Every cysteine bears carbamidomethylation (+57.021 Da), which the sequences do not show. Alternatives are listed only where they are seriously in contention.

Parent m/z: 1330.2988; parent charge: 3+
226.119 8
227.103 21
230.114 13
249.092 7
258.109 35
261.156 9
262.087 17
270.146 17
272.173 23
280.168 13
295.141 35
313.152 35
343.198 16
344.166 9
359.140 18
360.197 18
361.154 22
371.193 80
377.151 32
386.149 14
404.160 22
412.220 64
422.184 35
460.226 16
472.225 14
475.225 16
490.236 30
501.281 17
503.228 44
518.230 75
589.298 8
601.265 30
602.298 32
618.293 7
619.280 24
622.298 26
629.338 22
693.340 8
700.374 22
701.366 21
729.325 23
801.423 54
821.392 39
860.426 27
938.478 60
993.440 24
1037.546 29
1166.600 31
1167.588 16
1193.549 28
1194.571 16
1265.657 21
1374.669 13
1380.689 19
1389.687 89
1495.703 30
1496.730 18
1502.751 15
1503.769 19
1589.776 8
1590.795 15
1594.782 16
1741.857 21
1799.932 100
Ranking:
1. (+43.01)-VTCVVVDISKDDPEVQFSWFVDDVEVHTAQTQPR - 0.85
Formula: C175H266N46O59S
Calculated mass: 3987.8949 Da
Precursor error: -5.1 ppm
Intensity explained: 33%
Cleavages seen: 18 of 33
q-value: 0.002
Order not fixed by the main ion series: V1-C3, D7-D12, P13-W19, T31-Q32, P33-R34
Assigned peaks:
* 938.478 = y8
* 801.423 = y7
* 503.228 = b4
* 602.298 = b5
* 1166.600 = y10
* 1495.703 = y13
* 1037.546 = y9
* 272.173 = y2
* 629.338 = y5
* 361.154 = TCV internal
* 700.374 = y6
* 404.160 = b3
* 1265.657 = y11
* 701.366 = b6
* 1741.857 = y15
* 1380.689 = y12
* 501.281 = y4
* 460.226 = TCVV internal
* 1594.782 = y14
* 386.149 = b3-H2O
* 1374.669 = b12
* 226.119 = b2-H2O

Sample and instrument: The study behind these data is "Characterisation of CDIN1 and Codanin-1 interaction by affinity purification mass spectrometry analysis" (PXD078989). The sample material stems from Homo sapiens. The study asks which proteins interact with endogenous CDIN1, a protein mutated in congenital dyserythropoietic anaemia type I, in an erythroid cell line. It also characterises the CDIN1–Codanin-1 complex as an RNA nuclease. Affinity purification mass spectrometry used HUDEP-2 cells with endogenously 3xFLAG-tagged CDIN1, compared against untagged wild-type cells. FLAG-M2 magnetic bead immunoprecipitation; on-bead urea denaturation, TCEP reduction, chloroacetamide alkylation, LysC/trypsin digestion, C18 stage tip cleanup (SP3 for detergent-containing samples); LC-MS/MS on Q Exactive. The sample: strain: HUDEP-2. Enzyme: trypsin. These are HCD spectra acquired on Q Exactive.